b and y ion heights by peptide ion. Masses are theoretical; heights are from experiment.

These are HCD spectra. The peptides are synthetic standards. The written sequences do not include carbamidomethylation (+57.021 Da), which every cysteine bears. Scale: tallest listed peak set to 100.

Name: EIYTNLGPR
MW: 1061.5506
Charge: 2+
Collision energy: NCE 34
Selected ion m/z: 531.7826
• 175.119; 21 [y1]
• 243.134; 13 [b2]
• 272.172; 16 [y2]
• 329.188; 37 [y6^2]
• 329.193; 37 [y3]
• 442.277; 22 [y4]
• 556.320; 36 [y5]
• 657.368; 62 [y6]
• 820.431; 100 [y7]
• 933.515; 2 [y8]
$$$$

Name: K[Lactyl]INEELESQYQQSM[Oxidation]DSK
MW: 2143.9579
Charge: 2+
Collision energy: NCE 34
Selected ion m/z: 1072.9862
• 147.113; 45 [y1]
• 234.145; 72 [y2]
• 314.207; 84 [b2]
• 428.250; 100 [b3]
• 496.207; 37 [y4]
• 557.293; 46 [b4]
• 583.239; 95 [y5]
• 686.336; 39 [b5]
• 711.298; 64 [y6]
• 1002.420; 66 [y8]
• 1217.510; 76 [y10]
• 1346.553; 41 [y11]
$$$$

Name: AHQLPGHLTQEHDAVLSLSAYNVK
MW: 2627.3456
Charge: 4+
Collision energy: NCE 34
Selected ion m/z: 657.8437
• 147.113; 59 [y1]
• 209.103; 85 [b2]
• 337.162; 74 [b3]
• 371.193; 61 [b7^2]
• 450.246; 21 [b4]
• 488.904; 94 [b13^3]
• 512.583; 100 [b14^3]
• 545.606; 21 [b15^3]
• 594.325; 26 [y5]
• 604.320; 22 [b6]
• 681.357; 84 [y6]
• 732.853; 37 [b13^2]
• 768.371; 57 [b14^2]
• 794.441; 29 [y7]
• 817.905; 40 [b15^2]
• 881.473; 67 [y8]
• 994.557; 44 [y9]
$$$$

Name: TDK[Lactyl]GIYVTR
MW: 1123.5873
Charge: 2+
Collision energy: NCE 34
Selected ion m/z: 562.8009
• 175.119; 14 [y1]
• 217.082; 8 [b2]
• 276.167; 10 [y2]
• 375.235; 13 [y3]
• 417.198; 11 [b3]
• 454.764; 10 [y7^2]
• 474.219; 7 [b4]
• 512.277; 1 [y8^2]
• 538.298; 49 [y4]
• 587.304; 2 [b5]
• 651.382; 17 [y5]
• 708.404; 100 [y6]
• 908.520; 36 [y7]
• 1023.547; 7 [y8]
$$$$